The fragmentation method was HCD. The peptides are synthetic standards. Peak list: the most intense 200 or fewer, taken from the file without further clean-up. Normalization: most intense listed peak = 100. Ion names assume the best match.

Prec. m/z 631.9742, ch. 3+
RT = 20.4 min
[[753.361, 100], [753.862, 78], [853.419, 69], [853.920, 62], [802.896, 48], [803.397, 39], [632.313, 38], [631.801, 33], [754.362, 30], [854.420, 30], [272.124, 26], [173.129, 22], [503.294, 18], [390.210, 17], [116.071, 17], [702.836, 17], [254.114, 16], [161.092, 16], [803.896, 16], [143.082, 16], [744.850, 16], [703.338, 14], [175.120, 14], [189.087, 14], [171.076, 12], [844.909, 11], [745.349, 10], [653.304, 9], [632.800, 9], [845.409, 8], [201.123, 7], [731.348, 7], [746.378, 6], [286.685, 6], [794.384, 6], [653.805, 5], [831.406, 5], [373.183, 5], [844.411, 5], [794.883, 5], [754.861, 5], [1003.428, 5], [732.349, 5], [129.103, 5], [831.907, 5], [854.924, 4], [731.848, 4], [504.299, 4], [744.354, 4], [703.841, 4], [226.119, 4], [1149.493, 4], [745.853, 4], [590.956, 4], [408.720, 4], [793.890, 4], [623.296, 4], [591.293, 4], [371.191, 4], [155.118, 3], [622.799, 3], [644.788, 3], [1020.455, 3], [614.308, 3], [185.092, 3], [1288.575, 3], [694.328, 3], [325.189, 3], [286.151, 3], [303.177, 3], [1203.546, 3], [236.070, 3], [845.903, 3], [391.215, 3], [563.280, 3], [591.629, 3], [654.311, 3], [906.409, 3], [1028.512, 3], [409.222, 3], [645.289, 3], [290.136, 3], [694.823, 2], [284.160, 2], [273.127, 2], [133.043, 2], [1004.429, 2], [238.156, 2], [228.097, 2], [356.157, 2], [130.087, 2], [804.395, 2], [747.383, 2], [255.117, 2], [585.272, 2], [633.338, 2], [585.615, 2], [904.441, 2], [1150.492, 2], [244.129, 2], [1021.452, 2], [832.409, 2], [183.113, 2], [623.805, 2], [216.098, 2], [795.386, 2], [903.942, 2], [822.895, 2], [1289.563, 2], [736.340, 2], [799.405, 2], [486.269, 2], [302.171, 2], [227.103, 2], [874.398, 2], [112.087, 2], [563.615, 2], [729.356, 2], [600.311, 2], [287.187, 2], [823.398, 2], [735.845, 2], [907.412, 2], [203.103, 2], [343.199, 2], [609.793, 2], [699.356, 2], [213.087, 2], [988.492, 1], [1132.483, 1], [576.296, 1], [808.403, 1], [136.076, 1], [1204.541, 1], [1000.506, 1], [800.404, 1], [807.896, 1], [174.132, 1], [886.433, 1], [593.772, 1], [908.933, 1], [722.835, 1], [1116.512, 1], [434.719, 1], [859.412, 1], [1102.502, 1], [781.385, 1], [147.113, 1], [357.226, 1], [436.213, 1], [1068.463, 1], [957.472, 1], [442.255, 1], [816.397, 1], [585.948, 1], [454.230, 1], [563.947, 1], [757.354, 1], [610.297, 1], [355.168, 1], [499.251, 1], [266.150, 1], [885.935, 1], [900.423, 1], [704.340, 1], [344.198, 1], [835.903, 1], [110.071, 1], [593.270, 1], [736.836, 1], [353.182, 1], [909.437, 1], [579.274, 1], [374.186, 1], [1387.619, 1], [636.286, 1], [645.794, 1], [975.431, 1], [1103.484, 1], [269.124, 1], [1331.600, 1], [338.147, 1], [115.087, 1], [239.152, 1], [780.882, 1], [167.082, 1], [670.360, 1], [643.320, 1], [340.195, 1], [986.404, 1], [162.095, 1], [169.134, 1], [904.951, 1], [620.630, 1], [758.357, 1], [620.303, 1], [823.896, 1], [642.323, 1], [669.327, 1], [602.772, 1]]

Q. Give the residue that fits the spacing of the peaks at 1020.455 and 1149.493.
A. The spacing comes out at 129.038. That corresponds to glutamate (E), residue mass 129.043.

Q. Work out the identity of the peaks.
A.
175.120: y1
303.177: y2
390.210: y3
503.294: y4
746.378: y6
906.409: y7
1020.455: y8
1149.493: y9
653.304: y10^2
702.836: y11^2
753.361: y12^2
802.896: y13^2
853.419: y14^2
903.942: y15^2
189.087: b2
290.136: b3
286.151: y2-NH3
373.183: y3-NH3
486.269: y4-NH3
729.356: y6-NH3
1003.428: y8-NH3
1288.575: y10-NH3
644.788: y10-NH3^2
694.328: y11-NH3^2
744.850: y12-NH3^2
793.890: y13-H2O^2
794.384: y13-NH3^2
844.411: y14-H2O^2
844.909: y14-NH3^2
171.076: b2-H2O
272.124: b3-H2O
371.191: b4-H2O
161.092: a2
173.129: int TV-CO
183.113: int TV-H2O
185.092: int TT-H2O
201.123: int TV
203.103: int TT
216.098: int SQ
284.160: int TTV-H2O
302.171: int TTV
357.226: int TVR
112.087: immonium R-NH3
133.043: immonium C(cam)
162.095: a2 M+1
174.132: int TV-CO M+1
273.127: b3-H2O M+1
374.186: y3-NH3 M+1
391.215: y3 M+1
504.299: y4 M+1
645.289: y10-NH3^2 M+1
645.794: y10-NH3^2 M+2
653.805: y10^2 M+1
654.311: y10^2 M+2
703.338: y11^2 M+1
703.841: y11^2 M+2
704.340: y11^2 M+3
745.349: y12-NH3^2 M+1
745.853: y12-NH3^2 M+2
747.383: y6 M+1
753.862: y12^2 M+1
754.362: y12^2 M+2
754.861: y12^2 M+3
794.883: y13-NH3^2 M+1
795.386: y13-NH3^2 M+2
803.397: y13^2 M+1
803.896: y13^2 M+2
804.395: y13^2 M+3
845.409: y14-NH3^2 M+1
853.920: y14^2 M+1
854.420: y14^2 M+2
854.924: y14^2 M+3
904.441: y15^2 M+1
907.412: y7 M+1
1004.429: y8-NH3 M+1
1021.452: y8 M+1
1150.492: y9 M+1

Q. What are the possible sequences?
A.
1. STTVTVRENC(+57.02)NEISQR 0.99

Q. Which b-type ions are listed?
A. b2 and b3.